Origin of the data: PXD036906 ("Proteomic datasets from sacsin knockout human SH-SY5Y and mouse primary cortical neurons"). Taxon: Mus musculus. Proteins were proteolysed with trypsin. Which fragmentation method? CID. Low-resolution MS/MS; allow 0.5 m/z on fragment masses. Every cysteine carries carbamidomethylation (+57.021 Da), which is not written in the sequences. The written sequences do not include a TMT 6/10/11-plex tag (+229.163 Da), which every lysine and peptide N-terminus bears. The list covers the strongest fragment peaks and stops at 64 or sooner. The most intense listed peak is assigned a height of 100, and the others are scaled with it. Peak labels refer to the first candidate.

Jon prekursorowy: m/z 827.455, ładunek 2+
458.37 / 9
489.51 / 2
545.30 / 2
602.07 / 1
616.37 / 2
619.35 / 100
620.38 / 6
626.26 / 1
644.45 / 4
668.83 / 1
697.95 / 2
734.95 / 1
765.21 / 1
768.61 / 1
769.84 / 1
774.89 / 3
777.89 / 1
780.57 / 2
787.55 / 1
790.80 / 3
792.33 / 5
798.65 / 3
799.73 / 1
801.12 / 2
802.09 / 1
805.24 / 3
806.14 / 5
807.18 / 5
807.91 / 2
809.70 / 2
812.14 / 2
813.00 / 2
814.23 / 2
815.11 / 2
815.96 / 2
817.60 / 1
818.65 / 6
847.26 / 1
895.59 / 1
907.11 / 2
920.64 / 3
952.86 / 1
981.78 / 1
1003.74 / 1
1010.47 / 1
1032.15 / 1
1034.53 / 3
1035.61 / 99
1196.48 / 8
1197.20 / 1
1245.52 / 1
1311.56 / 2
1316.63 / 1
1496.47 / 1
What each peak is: 619.35 is y5, 1196.48 is y10, 1311.56 is y11 +D, 458.37 is b2 +LD, 545.30 is b3 +S, 644.45 is b4 +V, 920.64 is b6 +YL, 1035.61 is b7 +D, 818.65 is parent-H2O^2+, 620.38 is y5 isotope
Peptide matches:
1. LDSVYLDPLAYR, 0.99
Chemical formula: C74[13C]4H121N16[15N]O22; Matched intensity: 75%; Cleavages seen: 6 of 11; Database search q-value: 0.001; Source protein: Gasdermin-E (Gsdme, Q9Z2D3); Position in protein: 250-261; Neutral mass: 1652.895 Da